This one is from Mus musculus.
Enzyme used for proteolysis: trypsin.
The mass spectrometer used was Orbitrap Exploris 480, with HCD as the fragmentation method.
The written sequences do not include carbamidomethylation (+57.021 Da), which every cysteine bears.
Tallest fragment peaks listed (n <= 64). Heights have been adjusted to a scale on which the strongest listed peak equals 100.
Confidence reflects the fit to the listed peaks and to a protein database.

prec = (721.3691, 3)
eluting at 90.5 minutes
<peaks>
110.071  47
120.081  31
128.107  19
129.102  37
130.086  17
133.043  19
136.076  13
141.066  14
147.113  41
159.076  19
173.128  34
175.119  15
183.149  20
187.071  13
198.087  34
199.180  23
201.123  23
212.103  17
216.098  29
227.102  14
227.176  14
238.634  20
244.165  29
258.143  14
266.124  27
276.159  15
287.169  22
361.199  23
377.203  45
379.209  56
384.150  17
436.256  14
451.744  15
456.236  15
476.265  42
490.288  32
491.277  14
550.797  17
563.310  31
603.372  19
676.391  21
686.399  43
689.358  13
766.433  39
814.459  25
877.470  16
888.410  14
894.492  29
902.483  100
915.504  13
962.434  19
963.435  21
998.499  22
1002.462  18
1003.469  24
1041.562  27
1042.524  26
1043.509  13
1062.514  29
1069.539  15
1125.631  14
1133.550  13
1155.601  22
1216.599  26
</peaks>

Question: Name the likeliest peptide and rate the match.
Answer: HQLPPLQTNACPELSSLEK
Reliability: 0.99

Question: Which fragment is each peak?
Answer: immonium H (110.071), y1-H2O (129.102), y1-NH3 (130.086), immonium C(cam) (133.043), y1 (147.113), b4^2 (238.634), y2-H2O (258.143), b2 (266.124), y2 (276.159), b3-H2O (361.199), b3 (379.209), QLPP internal (436.256), y8^2 (451.744), b4 (476.265), b10^2 (550.797), y5 (563.310), y6 (676.391), b6 (686.399), b7 (814.459), y8 (902.483), b8 (915.504), y9 (1062.514), y10 (1133.550)

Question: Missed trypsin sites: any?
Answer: No site was missed.